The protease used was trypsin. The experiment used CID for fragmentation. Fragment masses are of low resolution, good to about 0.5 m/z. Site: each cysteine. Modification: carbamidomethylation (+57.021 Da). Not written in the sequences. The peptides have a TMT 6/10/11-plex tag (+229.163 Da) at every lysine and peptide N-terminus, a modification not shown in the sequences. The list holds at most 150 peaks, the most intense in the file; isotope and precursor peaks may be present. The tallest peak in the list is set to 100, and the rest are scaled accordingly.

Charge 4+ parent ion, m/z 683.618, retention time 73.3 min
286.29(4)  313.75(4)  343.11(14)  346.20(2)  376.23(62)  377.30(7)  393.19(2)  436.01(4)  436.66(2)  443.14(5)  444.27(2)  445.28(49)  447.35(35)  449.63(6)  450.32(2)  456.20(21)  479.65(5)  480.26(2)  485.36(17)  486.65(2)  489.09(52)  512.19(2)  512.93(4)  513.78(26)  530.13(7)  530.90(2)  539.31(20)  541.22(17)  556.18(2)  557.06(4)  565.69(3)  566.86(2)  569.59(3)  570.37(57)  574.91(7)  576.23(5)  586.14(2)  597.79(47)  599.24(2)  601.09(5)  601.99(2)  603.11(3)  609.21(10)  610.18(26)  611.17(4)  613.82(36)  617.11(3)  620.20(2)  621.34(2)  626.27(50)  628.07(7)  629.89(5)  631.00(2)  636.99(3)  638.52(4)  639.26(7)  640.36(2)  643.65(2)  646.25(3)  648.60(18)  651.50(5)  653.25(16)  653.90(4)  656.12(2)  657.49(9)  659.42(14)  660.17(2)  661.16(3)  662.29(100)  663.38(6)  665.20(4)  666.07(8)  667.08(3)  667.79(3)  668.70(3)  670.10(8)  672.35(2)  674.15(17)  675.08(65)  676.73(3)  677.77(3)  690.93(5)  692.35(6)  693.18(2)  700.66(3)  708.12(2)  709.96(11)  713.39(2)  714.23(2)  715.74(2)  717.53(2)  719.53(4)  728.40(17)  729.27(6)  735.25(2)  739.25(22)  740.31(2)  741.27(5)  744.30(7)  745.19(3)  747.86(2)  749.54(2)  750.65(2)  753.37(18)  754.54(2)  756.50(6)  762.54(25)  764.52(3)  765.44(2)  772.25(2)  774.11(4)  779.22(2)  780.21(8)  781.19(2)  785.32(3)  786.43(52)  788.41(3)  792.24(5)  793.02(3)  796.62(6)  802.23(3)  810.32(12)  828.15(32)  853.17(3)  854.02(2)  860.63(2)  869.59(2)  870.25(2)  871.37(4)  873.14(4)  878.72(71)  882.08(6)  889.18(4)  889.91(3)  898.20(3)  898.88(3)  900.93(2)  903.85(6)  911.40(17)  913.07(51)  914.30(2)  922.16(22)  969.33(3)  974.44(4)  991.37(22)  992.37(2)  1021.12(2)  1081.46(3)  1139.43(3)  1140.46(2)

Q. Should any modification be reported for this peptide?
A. No.

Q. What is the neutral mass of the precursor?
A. Neutral mass = 4 × (m/z − 1.00728) = 2730.443 Da.

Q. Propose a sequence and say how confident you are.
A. QVQEAIAGISSAAQATSPTDEAK, probability 99%

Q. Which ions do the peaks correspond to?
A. 878.72 = b16^2, 376.23 = y1, 489.09 = y7^2, 913.07 = b17-H2O^2, 445.28 = y6^2, 447.35 = y2, 828.15 = b15^2, 513.78 = b8^2, 922.16 = b17^2, 539.31 = y8^2, 753.37 = y13^2, 648.60 = b11-H2O^2, 728.40 = b13^2, 485.36 = b7^2, 709.96 = y12^2, 657.49 = b11^2, 377.30 = y1 13C

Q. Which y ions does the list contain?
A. y1, y2, y6, y7, y8, y12 and y13.